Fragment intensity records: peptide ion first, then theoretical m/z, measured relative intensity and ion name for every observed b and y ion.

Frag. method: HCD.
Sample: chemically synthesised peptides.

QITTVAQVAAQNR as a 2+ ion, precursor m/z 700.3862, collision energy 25
242.150 24 b2
289.162 4 y2
343.198 8 b3
417.220 8 y3
444.245 4 b4
488.258 22 y4
543.314 8 b5
559.295 43 y5
614.351 6 b6
658.363 33 y6
742.409 3 b7
786.422 38 y7
841.478 4 b8
857.459 100 y8
956.527 21 y9
1057.575 27 y10
1158.623 68 y11

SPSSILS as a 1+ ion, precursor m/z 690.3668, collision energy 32
185.092 59 b2
219.134 20 y2
272.124 53 b3
359.156 100 b4
472.240 82 b5
585.324 33 b6

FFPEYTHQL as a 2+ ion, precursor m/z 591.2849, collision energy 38
132.102 9 y1
260.160 29 y2
295.144 15 b2
397.219 100 y3
444.217 31 y7++
498.267 29 y4
661.330 45 y5
790.373 39 y6
887.426 50 y7

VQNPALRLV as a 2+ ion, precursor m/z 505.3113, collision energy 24
228.134 77 b2
231.170 2 y2
334.726 5 y6++
342.177 30 b3
387.271 7 y3
390.230 3 b7++
391.748 13 y7++
446.772 13 b8++
455.777 12 y8++
500.355 4 y4
510.267 1 b5
571.393 4 y5
623.351 2 b6
668.445 77 y6
779.452 2 b7
782.488 100 y7
910.547 1 y8

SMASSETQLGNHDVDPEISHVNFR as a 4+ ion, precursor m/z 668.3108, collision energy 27
175.119 1 y1
219.080 62 b2
290.117 17 b3
336.682 4 y5++
377.149 4 b4
380.198 4 y6++
436.230 4 y3
436.741 6 y7++
535.299 6 y4
549.788 72 y9++
579.276 6 y15+++
607.302 6 y10++
616.971 3 y16+++
656.836 4 y11++
659.657 3 y17+++
672.358 7 y5
693.340 18 y18+++
714.349 4 y12++
736.354 13 y19+++
759.390 20 y6
765.365 38 y20+++
782.879 4 y13++
794.375 62 y21+++
818.054 100 y22+++
839.900 3 y14++
868.411 17 y15++
872.474 7 y7
924.953 10 y16++
988.982 4 y17++
1039.506 6 y18++
1098.569 8 y9
1147.543 3 y20++
1213.596 1 y10

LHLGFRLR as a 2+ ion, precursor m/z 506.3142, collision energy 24
175.119 54 y1
251.150 100 b2
288.203 7 y2
364.234 36 b3
381.243 21 y6++
421.256 4 b4
444.304 4 y3
449.772 84 y7++
591.373 5 y4
648.394 46 y5
724.425 10 b6
761.478 75 y6
837.509 30 b7

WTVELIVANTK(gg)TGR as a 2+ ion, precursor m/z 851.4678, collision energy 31
175.119 4 y1
232.140 5 y2
288.134 13 b2
333.188 4 y3
387.203 5 b3
516.245 14 b4
575.326 4 y4
629.329 13 b5
676.374 8 y5
742.413 9 b6
790.417 26 y6
861.454 64 y7
960.522 100 y8
1073.606 60 y9
1186.690 27 y10
1315.733 20 y11
1414.801 14 y12

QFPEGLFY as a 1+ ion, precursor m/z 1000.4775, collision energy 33
276.134 24 b2
329.150 35 y2
373.187 10 b3
499.255 10 y4
559.251 8 b5
672.335 23 b6
725.350 100 y6
819.404 6 b7
872.419 9 y7

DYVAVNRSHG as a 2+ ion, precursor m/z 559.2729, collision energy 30
213.098 5 y2
279.098 74 b2
300.130 3 y3
335.175 5 y6++
370.694 17 y7++
378.166 30 b3
420.228 42 y8++
449.203 15 b4
456.231 2 y4
501.759 11 y9++
521.757 7 b9++
548.271 2 b5
570.274 31 y5
669.343 35 y6
740.380 100 y7
818.416 4 b7
839.448 33 y8
905.448 8 b8

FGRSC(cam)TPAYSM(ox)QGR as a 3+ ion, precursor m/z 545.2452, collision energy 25
175.119 2 y1
232.140 8 y2
254.121 3 y4++
297.637 17 y5++
304.634 2 b5++
355.158 23 b6++
360.199 17 y3
361.198 3 b3
379.169 38 y6++
403.684 29 b7++
439.203 49 b8++
463.213 100 y8++
507.234 31 y4
513.737 3 y9++
520.735 20 b9++
564.251 8 b10++
594.266 87 y5
608.261 6 b5
637.768 2 b11++
709.309 55 b6
743.830 3 y13++
757.330 70 y6
828.367 20 y7
877.398 40 b8
925.420 30 y8
1040.462 6 b9